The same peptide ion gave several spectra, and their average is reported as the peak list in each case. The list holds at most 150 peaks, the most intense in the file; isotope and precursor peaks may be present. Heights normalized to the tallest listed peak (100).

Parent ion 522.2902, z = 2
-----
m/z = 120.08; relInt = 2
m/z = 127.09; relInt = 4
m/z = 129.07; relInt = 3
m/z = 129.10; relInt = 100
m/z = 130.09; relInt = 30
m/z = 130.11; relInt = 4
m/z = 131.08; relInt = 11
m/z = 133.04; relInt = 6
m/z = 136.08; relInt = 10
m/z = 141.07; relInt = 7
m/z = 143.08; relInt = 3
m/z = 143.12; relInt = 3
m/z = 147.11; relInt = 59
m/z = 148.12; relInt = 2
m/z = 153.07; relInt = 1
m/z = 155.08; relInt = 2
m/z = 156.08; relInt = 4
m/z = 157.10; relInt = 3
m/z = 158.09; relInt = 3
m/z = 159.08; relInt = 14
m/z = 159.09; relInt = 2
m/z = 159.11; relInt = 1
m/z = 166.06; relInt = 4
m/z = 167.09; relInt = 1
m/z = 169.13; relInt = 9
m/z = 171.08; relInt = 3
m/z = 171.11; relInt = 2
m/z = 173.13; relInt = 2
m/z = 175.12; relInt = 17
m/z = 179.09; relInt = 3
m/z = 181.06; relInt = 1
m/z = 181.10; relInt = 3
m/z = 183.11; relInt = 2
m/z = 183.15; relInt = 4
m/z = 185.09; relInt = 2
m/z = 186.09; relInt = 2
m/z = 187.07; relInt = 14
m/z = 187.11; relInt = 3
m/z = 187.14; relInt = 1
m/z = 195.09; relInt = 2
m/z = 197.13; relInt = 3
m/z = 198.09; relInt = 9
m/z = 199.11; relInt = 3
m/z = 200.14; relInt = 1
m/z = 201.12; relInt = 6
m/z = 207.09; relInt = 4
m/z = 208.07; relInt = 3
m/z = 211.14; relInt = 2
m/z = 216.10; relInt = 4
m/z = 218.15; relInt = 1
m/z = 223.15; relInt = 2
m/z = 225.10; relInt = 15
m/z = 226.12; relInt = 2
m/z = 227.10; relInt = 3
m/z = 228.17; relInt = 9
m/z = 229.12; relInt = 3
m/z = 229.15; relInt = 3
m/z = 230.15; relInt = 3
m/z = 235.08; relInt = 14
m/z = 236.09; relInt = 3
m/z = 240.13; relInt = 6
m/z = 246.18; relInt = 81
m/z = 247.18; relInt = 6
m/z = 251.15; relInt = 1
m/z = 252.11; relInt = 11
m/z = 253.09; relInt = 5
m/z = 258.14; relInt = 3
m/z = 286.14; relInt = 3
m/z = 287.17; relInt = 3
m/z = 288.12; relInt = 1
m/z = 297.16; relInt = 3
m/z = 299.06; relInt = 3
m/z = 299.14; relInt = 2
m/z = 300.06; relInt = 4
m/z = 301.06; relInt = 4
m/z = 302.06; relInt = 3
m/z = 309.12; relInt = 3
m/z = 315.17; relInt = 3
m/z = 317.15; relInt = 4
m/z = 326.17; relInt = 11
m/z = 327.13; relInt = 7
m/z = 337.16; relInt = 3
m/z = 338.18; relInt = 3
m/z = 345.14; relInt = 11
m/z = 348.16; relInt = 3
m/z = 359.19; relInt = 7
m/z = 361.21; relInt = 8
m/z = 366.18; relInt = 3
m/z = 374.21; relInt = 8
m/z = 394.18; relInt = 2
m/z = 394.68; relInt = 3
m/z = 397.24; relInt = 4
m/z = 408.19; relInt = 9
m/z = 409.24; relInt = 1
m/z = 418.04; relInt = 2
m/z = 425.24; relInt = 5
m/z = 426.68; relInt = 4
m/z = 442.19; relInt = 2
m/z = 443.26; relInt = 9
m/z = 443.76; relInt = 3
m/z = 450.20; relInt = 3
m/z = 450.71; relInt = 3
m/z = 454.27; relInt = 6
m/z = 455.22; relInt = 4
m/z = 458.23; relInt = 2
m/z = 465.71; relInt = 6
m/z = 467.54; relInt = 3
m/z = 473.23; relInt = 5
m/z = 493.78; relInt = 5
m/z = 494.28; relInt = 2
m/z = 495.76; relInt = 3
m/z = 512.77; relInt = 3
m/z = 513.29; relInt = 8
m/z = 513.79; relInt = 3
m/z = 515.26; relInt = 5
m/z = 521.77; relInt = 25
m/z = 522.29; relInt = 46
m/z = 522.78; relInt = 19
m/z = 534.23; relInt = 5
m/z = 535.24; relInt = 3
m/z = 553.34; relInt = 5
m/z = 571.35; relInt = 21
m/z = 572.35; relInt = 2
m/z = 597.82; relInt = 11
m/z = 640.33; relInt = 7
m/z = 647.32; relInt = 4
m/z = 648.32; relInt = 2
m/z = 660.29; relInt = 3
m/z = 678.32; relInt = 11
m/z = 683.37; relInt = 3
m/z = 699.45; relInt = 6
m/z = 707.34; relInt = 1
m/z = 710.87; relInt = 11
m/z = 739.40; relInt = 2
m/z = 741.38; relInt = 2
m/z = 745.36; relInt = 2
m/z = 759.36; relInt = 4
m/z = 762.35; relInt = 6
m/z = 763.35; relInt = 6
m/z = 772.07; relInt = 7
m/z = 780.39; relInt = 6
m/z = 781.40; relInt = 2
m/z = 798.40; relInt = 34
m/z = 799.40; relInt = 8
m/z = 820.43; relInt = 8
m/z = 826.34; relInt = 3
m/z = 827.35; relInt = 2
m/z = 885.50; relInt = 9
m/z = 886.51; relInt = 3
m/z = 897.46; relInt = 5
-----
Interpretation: GTGEKPIDVK, almost certain
Mods: none | Theoretical neutral mass: 1042.5659 Da | Bonds covered: 8 of 9 | Species: Escherichia coli
Fragment matches:
y1-H2O+ 129.10
y1-NH3+ 130.09
y1-H2O+ isotope 130.11
a2+ 131.08
b2-H2O+ 141.07
y1+ 147.11
y1+ isotope 148.12
b2+ 159.08
int PI-CO 183.15
int GE 187.07
b3-H2O+ 198.09
int ID-CO 201.12
int PI 211.14
b3+ 216.10
y2-H2O+ 228.17
int ID 229.12
y2-NH3+ 229.15
int EK-CO 230.15
int EK-H2O 240.13
y2+ 246.18
y2+ isotope 247.18
int EK 258.14
int TGE 288.12
int GEK-H2O 297.16
int GEK 315.17
a4+ 317.15
int PID 326.17
b4-H2O+ 327.13
b4+ 345.14
y3+ 361.21
int PIDV 425.24
y8++ 443.26
y8++ isotope 443.76
int KPID 454.27
b5-H2O+ 455.22
b5+ 473.23
y9++ 493.78
y9++ isotope 494.28
parent-H2O++ 513.29
parent-H2O++ isotope 513.79
parent++ 522.29
parent++ isotope 522.78
y5-H2O+ 553.34
y5+ 571.35
y5+ isotope 572.35
b7+ 683.37
y6+ 699.45
b8-H2O+ 780.39
b8-H2O+ isotope 781.40
b8+ 798.40
b8+ isotope 799.40
y8+ 885.50
y8+ isotope 886.51
b9+ 897.46

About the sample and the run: Sampled organism(s): Escherichia coli. MS/MS fragmentation: HCD.